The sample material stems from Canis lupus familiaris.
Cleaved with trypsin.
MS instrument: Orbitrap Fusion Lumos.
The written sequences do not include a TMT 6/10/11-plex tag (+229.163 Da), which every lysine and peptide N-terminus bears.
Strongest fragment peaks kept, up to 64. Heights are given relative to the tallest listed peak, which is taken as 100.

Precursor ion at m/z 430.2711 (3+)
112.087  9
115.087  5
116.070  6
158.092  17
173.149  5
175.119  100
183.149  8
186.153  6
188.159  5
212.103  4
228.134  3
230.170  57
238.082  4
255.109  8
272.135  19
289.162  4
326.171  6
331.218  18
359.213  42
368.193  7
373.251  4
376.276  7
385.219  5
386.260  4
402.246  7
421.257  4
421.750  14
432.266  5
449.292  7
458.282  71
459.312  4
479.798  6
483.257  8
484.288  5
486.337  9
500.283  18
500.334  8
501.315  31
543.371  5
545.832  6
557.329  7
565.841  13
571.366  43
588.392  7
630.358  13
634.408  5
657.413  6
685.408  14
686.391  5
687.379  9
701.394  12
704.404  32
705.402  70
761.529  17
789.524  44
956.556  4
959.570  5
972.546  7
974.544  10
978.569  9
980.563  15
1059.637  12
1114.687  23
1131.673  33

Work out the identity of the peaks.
{"175.119": "y1", "500.283": "y4", "479.798": "y6++", "331.218": "b1", "432.266": "b2", "789.524": "b3", "500.334": "b5++", "1114.687": "b6", "158.092": "y1-NH3", "272.135": "y2-H2O", "385.219": "y3-H2O", "483.257": "y4-NH3", "386.260": "b3-H2O++", "761.529": "a3", "326.171": "int PLD", "112.087": "Imm-R-NH3", "230.170": "tag ion"}

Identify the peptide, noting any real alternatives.
TTKPLDR (prob. 0.95)